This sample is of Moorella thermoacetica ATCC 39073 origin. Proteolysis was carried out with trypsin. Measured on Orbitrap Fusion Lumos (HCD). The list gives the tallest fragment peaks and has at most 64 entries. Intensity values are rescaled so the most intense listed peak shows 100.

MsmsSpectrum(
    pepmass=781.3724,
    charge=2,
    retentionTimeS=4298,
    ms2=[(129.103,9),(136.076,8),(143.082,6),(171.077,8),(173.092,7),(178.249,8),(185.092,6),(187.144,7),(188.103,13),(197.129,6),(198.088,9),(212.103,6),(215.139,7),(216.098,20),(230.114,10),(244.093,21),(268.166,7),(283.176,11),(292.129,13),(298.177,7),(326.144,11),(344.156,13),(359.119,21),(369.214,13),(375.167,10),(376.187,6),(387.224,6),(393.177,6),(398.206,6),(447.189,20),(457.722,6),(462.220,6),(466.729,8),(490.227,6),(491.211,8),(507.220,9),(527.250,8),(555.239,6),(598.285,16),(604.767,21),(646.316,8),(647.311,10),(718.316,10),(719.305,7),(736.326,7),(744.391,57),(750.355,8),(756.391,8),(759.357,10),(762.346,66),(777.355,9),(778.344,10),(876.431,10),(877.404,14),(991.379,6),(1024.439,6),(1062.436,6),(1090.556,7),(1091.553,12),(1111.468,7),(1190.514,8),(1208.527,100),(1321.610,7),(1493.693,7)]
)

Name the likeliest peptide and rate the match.
  NEDITIVMGVNNDK | probable

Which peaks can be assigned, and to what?
376.187 is y3, 490.227 is y4, 646.316 is y6, 777.355 is y7, 876.431 is y8, 1090.556 is y10, 244.093 is b2, 359.119 is b3, 129.103 is y1-H2O, 759.357 is y7-H2O, 555.239 is b5-H2O, 216.098 is a2

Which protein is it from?
Glyceraldehyde-3-phosphate dehydrogenase (Moth_0262, Q2RLU2), residues 125 to 138 (other genes whose proteins hold it: 1).

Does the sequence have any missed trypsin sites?
It has none.

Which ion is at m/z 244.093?
Peak at m/z 244.093, assigned b2: the first 2 residues (NE), charge 1+.